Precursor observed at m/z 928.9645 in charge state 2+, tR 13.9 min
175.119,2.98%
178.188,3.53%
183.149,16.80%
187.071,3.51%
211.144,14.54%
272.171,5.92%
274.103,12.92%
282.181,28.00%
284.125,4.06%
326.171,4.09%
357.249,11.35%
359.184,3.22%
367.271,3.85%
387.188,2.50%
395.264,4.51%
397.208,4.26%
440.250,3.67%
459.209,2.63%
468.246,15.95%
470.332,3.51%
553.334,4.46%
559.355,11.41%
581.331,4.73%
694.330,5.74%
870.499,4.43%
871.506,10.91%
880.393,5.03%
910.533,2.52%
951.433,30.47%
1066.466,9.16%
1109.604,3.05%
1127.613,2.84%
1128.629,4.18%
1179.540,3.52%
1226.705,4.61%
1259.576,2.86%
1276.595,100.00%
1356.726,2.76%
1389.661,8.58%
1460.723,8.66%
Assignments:
175.119 → y1
183.149 → internal PL-CO
187.071 → b2
211.144 → internal PL
272.171 → y2
282.181 → internal PLA
284.125 → b3
326.171 → internal PLD
395.264 → internal PLAL
397.208 → b4
440.250 → a5
468.246 → b5
553.334 → a6
581.331 → b6
694.330 → y5
880.393 → y7
951.433 → y8
1066.466 → y9
1179.540 → y10
1259.576 → y11-NH3
1276.595 → y11
1389.661 → y12
1460.723 → y13
Possible sequences:
1. GEPLALPLDAGEYC[Carbamidomethyl]VPR (confidence 0.99)
Calculated mass: 1855.9138 Da; Intensity explained: 76%; Precursor neutral mass: 1855.914 Da; Residues whose order the peaks leave open: G1-E2, G11-E12, Y13-V15

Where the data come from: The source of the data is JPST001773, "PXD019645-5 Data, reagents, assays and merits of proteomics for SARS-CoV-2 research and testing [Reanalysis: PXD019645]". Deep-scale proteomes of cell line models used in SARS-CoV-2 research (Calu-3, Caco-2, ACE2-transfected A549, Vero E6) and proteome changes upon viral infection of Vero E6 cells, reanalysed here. Peptides were produced with trypsin as the protease. The mass spectrometer used for acquisition was Orbitrap Fusion Lumos.